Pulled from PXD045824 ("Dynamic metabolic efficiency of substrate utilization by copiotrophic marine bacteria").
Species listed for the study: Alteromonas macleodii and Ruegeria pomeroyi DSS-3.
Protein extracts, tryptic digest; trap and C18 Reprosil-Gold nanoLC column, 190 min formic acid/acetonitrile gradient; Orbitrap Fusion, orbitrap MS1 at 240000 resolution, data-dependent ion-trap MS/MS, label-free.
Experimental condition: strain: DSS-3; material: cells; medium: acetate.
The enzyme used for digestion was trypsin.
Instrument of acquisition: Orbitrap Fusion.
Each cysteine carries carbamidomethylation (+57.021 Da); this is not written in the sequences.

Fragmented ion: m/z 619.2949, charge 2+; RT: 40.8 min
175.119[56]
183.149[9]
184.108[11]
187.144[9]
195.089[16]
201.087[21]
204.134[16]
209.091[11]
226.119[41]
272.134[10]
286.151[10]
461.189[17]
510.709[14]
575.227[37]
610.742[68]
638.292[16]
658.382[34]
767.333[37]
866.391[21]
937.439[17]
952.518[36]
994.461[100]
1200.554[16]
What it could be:
1. DKGAVENYADR (high)
Modifications: none | Intensity explained: 44% | Backbone bonds with an ion: 5 of 10 | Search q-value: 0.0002 | Protein match: Lipoprotein, putative (SPO2987, Q5LP63) | Residues the ladder does not order: D1-K2, A4-V5, N7-D10
Peak identities: {"y1+": 175.119, "b2-H2O+": 226.119, "y2-H2O+": 272.134, "y5+": 638.292, "y6+": 767.333, "y8+": 937.439, "y9+": 994.461}